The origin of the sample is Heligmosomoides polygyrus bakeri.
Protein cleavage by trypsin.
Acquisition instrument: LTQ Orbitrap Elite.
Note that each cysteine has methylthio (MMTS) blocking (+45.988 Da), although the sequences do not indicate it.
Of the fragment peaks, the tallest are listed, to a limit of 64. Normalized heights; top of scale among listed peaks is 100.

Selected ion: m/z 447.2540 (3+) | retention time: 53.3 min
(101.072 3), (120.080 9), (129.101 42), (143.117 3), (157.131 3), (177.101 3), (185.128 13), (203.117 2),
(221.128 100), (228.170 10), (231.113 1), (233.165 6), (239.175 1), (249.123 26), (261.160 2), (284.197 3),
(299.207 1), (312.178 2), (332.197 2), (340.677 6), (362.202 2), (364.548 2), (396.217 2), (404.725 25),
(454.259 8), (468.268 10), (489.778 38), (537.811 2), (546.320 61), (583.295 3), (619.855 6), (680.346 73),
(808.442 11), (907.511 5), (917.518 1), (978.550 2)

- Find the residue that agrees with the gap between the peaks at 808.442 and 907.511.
  The gap is 99.069, which matches valine (V), residue mass 99.068.

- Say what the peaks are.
  120.080 = Imm-F, 185.128 = internal-IA, 221.128 = a(2), 228.170 = internal-VK, 231.113 = b(2)-H2O, 233.165 = internal-FI-CO, 249.123 = b(2), 261.160 = internal-FI, 284.197 = internal-IAV, 299.207 = internal-AVK, 312.178 = y(2), 332.197 = internal-FIA, 340.677 = y(6)(2+), 364.548 = y(10)(3+), 404.725 = y(7)(2+), 454.259 = y(8)(2+), 468.268 = y(4), 489.778 = y(9)(2+), 537.811 = y(10)-NH3(2+), 546.320 = y(10)(2+), 583.295 = y(5), 619.855 = y(11)(2+), 680.346 = y(6), 808.442 = y(7), 907.511 = y(8), 978.550 = y(9)

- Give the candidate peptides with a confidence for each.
  TFIAVKPDGVHR, probability 99%